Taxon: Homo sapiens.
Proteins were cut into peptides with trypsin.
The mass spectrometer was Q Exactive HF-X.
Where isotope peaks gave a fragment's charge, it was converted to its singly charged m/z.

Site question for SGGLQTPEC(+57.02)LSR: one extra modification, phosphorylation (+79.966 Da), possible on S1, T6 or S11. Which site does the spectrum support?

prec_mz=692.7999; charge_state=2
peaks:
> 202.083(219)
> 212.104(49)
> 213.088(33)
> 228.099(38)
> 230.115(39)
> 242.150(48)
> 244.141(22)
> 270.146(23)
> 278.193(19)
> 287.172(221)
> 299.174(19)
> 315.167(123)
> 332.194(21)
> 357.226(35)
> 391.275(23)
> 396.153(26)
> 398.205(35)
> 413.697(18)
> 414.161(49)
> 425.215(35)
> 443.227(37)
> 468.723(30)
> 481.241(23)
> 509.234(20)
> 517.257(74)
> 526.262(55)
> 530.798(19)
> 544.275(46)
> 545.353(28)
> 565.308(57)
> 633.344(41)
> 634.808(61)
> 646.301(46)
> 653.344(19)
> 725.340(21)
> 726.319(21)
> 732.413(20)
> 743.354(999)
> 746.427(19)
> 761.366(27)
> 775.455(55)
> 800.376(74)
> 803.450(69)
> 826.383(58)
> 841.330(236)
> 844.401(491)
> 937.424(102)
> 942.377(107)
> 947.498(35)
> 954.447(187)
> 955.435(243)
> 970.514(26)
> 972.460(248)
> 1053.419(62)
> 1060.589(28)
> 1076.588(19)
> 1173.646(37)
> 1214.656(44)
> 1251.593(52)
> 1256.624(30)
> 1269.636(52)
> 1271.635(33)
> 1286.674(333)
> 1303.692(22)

Putting the modification on S11 matches b6 at 544.275 and y6 at 841.330; putting it on T6 does not. Looking at b3 at 202.083, b4 at 315.167 and y6 at 841.330, the match is with S11, not with S1. Site assignment: S11 (SGGLQTPEC(+57.02)LS(+79.97)R).

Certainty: 99%
Peak identities: 202.083 b3, 212.104 internal QT-H2O, 230.115 internal QT, 242.150 internal LQ, 244.141 y2-H3PO4, 287.172 a4, 299.174 internal GLQ, 315.167 b4, 357.226 y3-H3PO4, 425.215 b5-H2O, 443.227 b5, 517.257 y4-H3PO4, 526.262 b6-H2O, 544.275 b6, 646.301 y5-H3PO4, 743.354 y6-H3PO4, 841.330 y6, 844.401 y7-H3PO4, 942.377 y7, 972.460 y8-H3PO4, 1053.419 y8-NH3